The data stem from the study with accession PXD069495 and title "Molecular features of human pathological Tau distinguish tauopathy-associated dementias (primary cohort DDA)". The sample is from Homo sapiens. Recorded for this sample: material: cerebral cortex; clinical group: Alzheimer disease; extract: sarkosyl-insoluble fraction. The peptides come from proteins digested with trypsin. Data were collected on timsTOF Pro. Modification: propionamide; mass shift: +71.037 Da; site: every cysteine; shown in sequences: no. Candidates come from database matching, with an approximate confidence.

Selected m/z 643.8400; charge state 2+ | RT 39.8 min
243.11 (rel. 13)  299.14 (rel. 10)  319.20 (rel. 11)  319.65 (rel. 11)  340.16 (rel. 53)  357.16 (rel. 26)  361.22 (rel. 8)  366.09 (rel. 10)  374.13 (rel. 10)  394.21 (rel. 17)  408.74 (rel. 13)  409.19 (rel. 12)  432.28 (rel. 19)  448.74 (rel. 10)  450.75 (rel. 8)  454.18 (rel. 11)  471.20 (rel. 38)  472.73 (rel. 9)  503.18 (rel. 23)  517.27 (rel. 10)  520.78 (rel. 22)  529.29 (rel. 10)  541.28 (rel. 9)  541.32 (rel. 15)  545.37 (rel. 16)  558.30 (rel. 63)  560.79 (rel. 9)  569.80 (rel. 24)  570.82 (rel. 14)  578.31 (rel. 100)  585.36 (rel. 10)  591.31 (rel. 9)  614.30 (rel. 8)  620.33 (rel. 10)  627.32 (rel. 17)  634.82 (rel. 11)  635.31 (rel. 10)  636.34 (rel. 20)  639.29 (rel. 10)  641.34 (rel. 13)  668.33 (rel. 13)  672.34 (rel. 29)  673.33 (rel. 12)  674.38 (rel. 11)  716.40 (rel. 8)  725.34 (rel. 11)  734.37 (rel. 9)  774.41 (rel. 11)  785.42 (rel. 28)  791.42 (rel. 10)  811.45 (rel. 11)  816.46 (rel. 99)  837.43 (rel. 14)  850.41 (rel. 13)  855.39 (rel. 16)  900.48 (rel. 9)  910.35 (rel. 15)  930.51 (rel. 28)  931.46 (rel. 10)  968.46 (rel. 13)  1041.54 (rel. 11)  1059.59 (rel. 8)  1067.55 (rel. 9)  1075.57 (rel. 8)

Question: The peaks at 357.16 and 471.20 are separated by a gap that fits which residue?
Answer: The spacing of 114.04 matches asparagine (N), whose residue mass is 114.04.

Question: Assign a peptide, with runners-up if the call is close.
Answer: MPQNPCIIATK (confidence 0.99)

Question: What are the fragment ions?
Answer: y10++ at 578.31, y7 at 816.46, internal-PQN at 340.16, b4 at 471.20, y8 at 930.51, b3 at 357.16, y10-NH3++ at 569.80, y9-H2O++ at 520.78, y4 at 432.28, y5 at 545.37, b7 at 855.39, b8 at 968.46, y7++ at 408.74, prec-H2O++ at 634.82, y9-NH3 at 1041.54, b4-NH3 at 454.18, y3 at 319.20, prec-NH3++ at 635.31